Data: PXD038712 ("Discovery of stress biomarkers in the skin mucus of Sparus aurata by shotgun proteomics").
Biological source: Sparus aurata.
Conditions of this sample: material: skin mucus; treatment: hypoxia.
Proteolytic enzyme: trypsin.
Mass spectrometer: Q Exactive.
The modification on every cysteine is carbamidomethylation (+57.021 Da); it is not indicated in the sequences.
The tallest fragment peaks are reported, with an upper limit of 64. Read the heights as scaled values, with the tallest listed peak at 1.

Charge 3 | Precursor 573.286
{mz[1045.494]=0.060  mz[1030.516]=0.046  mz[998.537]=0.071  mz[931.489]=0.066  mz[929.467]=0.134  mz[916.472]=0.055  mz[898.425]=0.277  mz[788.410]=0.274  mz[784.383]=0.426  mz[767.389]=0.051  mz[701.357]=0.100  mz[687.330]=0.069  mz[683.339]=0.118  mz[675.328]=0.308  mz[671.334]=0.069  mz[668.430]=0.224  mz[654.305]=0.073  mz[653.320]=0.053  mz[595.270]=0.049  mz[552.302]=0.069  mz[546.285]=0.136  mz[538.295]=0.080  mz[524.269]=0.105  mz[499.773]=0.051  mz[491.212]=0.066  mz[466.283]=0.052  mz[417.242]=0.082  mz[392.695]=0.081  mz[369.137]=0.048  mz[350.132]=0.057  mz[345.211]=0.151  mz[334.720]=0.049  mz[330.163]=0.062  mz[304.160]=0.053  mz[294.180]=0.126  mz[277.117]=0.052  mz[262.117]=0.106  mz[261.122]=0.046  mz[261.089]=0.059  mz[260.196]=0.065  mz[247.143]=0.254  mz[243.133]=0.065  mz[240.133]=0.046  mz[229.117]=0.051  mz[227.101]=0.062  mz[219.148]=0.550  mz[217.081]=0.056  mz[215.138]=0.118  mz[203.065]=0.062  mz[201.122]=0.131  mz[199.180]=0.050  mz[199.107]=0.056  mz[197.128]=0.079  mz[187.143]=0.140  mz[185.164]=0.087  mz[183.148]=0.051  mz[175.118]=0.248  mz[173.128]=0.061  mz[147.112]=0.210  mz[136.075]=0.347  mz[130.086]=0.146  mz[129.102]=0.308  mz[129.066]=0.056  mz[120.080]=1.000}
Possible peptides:
1. QKADLDMQLEELER	0.99
PTMs: none; Molecular formula: C71H120N20O27S; Explained intensity: 30%; Backbone bonds with an ion: 8 of 13; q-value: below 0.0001; Species: Sparus aurata; Measured neutral mass: 1716.836 Da; Residues the ladder does not order: Q1-D6
Ions assigned: 120.080 is b2-H2O++, 175.118 is y1, 240.133 is b2-NH3, 304.160 is y2, 417.242 is y3, 538.295 is b5-H2O, 546.285 is y4, 653.320 is b6-H2O, 654.305 is b6-NH3, 671.334 is b6, 675.328 is y5, 788.410 is y6, 916.472 is y7